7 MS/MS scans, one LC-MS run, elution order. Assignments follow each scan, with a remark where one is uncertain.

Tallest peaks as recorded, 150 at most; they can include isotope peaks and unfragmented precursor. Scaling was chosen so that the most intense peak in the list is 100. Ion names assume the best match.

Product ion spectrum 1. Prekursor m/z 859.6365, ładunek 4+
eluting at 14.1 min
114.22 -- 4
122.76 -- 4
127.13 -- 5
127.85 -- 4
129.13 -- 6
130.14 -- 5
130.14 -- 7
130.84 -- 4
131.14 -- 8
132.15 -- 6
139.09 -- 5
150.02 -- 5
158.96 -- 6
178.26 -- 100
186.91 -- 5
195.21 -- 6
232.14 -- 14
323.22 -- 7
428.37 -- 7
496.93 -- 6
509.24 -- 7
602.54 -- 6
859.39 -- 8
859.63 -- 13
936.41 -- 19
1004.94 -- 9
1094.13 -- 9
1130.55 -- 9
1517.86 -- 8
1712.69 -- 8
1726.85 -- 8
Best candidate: no peptide assigned

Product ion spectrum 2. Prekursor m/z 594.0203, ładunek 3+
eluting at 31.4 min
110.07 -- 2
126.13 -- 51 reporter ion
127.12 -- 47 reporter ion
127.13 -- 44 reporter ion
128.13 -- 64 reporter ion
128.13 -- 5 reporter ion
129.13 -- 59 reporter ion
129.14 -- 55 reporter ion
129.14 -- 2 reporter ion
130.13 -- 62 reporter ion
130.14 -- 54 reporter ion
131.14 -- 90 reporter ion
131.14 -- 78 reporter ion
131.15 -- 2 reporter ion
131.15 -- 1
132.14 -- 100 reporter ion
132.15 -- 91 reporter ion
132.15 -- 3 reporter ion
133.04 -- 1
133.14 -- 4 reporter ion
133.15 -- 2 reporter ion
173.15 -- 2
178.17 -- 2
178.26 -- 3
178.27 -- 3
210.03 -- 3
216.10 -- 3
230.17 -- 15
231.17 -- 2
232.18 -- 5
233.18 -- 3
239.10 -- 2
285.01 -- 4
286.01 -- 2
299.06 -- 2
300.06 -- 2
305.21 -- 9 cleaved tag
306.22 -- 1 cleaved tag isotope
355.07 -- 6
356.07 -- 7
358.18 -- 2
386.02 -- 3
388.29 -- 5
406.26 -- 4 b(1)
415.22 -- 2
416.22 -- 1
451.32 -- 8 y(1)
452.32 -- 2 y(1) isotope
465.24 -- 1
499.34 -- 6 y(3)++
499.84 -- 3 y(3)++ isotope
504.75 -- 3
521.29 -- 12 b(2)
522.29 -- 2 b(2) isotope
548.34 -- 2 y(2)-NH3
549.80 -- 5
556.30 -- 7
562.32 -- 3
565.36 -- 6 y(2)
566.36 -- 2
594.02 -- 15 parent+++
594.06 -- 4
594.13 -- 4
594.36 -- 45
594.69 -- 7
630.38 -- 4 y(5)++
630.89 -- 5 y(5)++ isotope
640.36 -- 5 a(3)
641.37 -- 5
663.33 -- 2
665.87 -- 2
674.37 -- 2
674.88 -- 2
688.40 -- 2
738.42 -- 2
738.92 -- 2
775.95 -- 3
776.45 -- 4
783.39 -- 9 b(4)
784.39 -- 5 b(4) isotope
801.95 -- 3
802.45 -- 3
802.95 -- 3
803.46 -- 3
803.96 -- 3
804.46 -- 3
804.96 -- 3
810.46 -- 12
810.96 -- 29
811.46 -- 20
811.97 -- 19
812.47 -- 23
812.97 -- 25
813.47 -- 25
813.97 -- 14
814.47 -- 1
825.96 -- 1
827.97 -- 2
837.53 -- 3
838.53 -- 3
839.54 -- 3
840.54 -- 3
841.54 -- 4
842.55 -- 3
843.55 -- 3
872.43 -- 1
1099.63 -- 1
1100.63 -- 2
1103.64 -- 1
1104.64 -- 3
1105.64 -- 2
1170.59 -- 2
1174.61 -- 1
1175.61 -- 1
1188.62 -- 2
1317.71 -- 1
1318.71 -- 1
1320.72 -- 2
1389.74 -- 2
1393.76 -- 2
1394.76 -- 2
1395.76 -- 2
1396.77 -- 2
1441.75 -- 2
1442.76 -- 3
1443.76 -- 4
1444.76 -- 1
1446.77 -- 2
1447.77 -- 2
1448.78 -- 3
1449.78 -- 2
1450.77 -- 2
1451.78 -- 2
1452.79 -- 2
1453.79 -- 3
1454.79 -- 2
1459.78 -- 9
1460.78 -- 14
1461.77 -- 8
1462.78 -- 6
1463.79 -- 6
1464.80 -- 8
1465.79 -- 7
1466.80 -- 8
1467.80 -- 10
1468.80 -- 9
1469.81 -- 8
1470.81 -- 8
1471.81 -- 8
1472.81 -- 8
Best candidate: [TMTpro]-TDFDK[TMTpro]NK[TMTpro] (90%)

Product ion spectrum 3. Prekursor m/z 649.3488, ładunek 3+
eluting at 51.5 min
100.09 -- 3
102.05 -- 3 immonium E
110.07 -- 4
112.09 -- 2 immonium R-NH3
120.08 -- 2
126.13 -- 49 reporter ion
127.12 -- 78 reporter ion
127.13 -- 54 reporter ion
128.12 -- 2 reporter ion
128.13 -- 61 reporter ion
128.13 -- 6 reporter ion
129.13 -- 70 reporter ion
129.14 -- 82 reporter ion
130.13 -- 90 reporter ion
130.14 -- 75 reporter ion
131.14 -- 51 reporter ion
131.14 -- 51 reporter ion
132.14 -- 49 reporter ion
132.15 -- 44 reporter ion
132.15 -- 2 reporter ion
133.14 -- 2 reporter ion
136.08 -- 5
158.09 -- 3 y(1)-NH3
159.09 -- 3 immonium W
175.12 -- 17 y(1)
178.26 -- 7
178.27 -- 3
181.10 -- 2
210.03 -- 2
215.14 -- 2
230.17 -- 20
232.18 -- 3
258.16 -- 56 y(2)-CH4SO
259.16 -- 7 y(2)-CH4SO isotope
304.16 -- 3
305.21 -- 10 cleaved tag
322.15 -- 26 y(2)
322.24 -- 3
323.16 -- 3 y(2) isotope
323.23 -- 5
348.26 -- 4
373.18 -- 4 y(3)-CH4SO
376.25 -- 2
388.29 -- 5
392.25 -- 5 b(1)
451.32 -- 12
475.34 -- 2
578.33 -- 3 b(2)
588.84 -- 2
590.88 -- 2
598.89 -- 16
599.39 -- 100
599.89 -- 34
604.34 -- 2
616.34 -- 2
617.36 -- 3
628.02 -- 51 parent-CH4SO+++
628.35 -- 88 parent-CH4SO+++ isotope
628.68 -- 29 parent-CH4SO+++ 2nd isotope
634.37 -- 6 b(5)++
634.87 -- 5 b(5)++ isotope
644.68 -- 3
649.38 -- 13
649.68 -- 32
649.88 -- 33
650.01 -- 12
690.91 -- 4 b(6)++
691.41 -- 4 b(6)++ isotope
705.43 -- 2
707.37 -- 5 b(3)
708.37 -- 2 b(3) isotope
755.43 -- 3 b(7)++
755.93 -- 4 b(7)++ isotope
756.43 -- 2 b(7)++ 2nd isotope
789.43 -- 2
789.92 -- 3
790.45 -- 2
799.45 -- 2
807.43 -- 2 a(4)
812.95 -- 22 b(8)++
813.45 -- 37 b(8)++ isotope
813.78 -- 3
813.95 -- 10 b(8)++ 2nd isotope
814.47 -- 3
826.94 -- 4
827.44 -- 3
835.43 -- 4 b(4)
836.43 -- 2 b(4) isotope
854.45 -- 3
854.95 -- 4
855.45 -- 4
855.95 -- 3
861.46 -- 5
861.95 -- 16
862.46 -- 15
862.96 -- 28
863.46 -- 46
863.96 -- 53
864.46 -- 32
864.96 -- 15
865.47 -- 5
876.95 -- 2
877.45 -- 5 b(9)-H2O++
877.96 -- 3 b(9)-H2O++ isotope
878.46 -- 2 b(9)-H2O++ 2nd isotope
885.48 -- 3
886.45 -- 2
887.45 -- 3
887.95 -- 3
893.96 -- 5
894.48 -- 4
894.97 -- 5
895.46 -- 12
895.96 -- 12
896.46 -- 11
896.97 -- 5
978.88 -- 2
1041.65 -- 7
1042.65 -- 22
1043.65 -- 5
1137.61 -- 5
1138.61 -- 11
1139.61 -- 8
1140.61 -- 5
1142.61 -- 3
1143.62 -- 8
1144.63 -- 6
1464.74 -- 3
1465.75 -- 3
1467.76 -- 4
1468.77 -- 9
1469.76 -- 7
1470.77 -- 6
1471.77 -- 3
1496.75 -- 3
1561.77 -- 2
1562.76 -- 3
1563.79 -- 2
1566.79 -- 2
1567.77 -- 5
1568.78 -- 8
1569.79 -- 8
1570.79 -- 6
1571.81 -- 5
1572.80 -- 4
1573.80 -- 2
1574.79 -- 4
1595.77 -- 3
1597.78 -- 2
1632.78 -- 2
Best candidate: [TMTpro]-SWEQK[TMTpro]LEDM[Oxidation]R (90%)

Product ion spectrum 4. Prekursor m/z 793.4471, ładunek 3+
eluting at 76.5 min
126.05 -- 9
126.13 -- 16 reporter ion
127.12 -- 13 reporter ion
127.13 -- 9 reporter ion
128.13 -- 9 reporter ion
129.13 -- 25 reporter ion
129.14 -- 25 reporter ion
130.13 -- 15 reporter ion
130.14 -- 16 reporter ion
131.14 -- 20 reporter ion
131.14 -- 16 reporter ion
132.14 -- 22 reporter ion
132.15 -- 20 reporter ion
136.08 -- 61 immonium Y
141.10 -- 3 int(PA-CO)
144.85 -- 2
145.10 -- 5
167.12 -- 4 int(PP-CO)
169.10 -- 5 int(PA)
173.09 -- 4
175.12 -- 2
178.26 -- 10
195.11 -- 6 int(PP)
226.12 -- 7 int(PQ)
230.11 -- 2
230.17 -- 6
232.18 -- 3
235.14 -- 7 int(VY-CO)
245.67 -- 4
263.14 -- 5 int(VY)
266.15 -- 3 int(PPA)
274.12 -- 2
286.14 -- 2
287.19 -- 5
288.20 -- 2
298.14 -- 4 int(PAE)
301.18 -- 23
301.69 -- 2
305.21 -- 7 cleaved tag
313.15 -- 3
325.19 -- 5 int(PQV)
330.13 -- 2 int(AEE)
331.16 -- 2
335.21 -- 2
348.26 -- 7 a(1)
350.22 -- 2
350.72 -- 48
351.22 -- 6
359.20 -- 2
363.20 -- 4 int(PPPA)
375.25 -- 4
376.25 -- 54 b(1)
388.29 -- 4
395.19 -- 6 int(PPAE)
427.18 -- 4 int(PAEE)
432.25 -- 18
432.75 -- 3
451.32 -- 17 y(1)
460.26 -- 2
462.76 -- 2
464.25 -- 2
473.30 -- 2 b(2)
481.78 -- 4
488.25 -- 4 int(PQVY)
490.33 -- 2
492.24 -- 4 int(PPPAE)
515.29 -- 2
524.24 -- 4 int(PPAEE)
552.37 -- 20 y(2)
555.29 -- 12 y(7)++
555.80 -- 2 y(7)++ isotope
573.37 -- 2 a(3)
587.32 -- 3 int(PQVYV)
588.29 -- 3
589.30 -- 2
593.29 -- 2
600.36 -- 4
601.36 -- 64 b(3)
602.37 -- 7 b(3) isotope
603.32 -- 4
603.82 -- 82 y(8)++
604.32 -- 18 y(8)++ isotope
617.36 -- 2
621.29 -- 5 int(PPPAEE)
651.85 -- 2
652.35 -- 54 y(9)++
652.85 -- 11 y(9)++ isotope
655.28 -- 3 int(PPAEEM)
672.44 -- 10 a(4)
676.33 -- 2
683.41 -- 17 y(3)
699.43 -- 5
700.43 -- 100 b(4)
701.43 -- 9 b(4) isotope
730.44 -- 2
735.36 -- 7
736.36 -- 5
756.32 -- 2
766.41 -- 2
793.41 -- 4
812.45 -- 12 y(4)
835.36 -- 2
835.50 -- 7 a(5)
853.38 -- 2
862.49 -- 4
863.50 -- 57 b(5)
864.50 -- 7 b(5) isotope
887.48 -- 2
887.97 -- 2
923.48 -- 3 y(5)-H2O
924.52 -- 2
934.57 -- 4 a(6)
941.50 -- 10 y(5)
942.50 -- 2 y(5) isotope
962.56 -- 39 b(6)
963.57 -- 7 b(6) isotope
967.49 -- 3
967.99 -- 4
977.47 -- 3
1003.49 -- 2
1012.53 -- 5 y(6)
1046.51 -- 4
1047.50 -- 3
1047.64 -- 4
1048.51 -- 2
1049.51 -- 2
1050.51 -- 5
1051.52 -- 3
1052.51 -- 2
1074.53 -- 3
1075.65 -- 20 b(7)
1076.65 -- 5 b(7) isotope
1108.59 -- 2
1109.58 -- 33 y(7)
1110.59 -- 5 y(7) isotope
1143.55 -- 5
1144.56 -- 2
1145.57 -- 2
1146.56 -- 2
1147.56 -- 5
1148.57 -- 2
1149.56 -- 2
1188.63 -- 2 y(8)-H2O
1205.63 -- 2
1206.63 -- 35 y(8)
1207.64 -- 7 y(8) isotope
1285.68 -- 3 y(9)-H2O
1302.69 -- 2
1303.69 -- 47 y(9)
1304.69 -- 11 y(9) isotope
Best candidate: [TMTpro]-APQVYVLPPPAEEMTK[TMTpro] (99%)

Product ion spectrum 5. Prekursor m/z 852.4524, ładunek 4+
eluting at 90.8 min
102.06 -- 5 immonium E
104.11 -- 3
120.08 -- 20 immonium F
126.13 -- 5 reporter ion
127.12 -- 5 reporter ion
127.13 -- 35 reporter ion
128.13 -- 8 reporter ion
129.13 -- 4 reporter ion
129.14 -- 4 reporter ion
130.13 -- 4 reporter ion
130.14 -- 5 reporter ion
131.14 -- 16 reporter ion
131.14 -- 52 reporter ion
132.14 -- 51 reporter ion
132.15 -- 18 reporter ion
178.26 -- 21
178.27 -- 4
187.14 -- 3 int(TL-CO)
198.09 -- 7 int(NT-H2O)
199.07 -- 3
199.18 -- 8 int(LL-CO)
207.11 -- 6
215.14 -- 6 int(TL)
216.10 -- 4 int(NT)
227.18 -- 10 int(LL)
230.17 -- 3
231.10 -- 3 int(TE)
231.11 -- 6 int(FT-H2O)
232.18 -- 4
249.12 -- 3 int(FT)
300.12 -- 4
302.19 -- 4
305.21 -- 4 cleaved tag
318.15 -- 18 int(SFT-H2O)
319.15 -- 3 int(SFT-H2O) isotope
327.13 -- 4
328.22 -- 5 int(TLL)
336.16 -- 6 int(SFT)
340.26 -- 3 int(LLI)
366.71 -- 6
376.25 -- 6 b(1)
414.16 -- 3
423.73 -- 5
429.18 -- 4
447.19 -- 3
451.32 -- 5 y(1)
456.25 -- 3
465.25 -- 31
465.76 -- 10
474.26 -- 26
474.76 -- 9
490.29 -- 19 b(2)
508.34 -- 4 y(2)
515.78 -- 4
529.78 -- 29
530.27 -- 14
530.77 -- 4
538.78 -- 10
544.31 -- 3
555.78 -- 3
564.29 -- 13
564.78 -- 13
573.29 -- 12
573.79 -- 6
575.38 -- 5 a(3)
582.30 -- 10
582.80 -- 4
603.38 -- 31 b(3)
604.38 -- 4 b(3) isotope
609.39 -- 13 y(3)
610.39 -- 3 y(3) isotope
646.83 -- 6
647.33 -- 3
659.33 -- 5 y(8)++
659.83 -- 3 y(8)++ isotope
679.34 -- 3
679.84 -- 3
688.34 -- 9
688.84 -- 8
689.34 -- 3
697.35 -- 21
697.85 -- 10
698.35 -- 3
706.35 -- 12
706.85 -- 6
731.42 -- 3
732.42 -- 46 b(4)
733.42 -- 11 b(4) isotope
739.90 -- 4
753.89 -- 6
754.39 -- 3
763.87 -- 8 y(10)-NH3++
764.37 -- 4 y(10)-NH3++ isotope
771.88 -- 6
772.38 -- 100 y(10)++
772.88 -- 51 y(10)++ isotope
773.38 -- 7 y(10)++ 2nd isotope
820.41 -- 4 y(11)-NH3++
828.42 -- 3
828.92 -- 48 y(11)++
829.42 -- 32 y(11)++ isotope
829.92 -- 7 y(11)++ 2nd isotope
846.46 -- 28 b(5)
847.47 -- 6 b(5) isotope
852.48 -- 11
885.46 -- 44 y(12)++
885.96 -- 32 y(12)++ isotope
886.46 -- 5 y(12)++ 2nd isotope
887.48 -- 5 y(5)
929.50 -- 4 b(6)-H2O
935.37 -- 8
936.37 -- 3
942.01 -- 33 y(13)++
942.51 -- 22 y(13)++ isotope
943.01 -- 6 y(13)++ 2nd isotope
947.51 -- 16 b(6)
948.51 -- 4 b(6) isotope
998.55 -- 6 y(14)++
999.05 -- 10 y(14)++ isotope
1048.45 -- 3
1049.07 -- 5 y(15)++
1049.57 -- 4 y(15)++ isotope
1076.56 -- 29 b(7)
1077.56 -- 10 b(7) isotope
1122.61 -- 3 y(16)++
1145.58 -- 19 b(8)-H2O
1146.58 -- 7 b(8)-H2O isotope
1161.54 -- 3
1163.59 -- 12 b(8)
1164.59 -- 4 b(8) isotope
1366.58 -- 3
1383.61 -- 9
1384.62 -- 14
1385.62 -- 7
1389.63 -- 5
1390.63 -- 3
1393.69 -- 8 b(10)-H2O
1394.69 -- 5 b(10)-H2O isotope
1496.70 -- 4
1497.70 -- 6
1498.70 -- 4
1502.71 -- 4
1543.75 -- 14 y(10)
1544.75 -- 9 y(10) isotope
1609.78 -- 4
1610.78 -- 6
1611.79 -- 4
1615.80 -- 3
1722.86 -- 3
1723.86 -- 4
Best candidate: [TMTpro]-ANIENTESFTLLIIPEC[Carbamidomethyl]NRYDTGK[TMTpro] (99%)

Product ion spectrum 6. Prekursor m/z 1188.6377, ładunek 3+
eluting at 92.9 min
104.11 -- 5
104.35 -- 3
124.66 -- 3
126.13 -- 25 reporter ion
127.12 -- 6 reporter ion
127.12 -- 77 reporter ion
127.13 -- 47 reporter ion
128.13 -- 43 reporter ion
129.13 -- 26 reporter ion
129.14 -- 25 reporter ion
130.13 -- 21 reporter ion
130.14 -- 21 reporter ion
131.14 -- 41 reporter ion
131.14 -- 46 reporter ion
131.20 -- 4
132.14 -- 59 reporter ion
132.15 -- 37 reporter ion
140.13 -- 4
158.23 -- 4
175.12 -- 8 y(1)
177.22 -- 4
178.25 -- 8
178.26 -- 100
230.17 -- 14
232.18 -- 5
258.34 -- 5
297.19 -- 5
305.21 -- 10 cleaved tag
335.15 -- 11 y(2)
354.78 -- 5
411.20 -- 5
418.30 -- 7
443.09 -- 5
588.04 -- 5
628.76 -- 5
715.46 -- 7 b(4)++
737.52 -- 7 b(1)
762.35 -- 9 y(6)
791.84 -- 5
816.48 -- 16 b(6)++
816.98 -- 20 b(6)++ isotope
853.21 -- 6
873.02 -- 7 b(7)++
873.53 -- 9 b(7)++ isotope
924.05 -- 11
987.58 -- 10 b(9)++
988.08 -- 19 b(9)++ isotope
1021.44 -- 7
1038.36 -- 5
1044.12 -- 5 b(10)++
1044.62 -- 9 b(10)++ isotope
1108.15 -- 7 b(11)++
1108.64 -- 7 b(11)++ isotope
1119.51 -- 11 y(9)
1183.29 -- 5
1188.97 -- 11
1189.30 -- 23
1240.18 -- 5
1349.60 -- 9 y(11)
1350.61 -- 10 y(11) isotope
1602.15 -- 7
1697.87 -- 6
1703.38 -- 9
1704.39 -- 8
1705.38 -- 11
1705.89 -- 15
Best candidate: [TMTpro]-K[TMTpro]K[TMTpro]MESDLTQLQTEVEEAVQEC[Carbamidomethyl]R (99%)

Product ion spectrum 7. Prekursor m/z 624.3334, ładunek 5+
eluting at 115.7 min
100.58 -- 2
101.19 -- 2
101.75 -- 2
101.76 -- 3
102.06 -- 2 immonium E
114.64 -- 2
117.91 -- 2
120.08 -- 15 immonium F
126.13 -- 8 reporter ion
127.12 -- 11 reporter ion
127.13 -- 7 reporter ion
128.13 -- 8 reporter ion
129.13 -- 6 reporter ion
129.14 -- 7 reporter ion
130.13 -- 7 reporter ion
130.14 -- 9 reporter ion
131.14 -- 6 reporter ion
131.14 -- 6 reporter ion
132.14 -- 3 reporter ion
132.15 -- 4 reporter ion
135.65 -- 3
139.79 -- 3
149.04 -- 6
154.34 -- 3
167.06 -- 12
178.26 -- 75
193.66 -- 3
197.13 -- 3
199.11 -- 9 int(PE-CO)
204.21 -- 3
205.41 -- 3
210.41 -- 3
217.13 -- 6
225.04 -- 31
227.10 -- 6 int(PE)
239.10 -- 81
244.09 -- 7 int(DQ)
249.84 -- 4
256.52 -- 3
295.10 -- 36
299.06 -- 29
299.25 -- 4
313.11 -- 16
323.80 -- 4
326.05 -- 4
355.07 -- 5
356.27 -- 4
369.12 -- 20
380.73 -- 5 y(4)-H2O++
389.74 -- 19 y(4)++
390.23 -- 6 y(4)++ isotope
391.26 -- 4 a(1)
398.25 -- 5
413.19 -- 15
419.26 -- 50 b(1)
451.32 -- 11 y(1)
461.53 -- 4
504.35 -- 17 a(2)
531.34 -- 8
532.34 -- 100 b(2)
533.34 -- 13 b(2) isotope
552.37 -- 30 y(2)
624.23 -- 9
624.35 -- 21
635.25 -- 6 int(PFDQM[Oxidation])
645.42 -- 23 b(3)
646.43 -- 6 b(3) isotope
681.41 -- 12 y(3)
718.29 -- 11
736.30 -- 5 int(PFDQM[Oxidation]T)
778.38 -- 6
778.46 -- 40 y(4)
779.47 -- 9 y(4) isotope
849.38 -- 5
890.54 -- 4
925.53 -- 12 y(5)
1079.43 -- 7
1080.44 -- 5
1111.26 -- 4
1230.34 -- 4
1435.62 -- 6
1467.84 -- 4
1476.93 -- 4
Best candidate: [TMTpro]-NIIPFDQM[Oxidation]TIDDLNEIFPETK[TMTpro] (90%)

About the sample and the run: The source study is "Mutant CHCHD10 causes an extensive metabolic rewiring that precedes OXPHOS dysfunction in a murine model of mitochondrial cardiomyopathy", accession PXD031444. The specimen is from Mus musculus. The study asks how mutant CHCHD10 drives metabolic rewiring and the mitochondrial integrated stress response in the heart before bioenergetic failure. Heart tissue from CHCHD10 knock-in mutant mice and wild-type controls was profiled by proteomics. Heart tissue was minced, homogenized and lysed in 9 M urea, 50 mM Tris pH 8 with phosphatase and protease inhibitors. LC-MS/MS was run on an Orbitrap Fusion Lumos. The sample: material: heart. Digest: trypsin. Data were collected with HCD fragmentation on Orbitrap Fusion Lumos.